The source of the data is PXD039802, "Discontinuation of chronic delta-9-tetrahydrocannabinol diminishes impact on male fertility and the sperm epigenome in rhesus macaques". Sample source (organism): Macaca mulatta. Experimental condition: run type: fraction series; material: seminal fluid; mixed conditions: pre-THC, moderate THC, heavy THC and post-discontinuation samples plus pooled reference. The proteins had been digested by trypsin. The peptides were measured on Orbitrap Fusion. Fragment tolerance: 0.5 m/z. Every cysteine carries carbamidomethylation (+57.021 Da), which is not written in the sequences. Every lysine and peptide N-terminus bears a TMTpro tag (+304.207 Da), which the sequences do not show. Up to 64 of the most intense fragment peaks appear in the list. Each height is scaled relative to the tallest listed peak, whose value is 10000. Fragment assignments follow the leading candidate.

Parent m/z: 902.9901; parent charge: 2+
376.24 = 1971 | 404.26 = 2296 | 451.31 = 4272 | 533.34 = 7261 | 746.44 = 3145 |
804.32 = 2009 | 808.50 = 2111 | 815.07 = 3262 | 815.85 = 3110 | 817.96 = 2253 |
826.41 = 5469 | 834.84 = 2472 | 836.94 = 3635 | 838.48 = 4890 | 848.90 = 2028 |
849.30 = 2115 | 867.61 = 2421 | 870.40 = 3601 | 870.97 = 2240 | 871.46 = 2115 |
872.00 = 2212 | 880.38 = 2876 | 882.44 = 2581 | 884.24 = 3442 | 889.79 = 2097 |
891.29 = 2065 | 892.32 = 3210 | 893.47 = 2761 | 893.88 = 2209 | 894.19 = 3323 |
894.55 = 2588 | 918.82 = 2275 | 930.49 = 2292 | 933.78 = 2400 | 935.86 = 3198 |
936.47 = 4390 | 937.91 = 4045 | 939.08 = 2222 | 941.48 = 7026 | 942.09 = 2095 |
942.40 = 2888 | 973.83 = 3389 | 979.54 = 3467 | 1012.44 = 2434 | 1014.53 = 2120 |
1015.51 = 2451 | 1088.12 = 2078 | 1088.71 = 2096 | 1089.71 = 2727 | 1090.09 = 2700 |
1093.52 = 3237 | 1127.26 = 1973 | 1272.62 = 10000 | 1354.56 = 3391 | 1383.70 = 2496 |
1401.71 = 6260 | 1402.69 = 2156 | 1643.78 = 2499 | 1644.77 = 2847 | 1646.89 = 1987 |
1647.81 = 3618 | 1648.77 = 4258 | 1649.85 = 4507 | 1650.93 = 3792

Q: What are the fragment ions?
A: 451.31 -> y1+, 826.41 -> y4+, 1012.44 -> y6+, 1272.62 -> y8+, 1401.71 -> y9+, 404.26 -> b1+, 533.34 -> b2+, 979.54 -> b6+, 1093.52 -> b7+, 1354.56 -> b9+, 808.50 -> y4-H2O+, 1383.70 -> y9-H2O+, 376.24 -> a1+, 894.19 -> prec-H2O++, 1402.69 -> y9+ M+1

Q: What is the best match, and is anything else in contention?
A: VEPYGENFNK (0.99)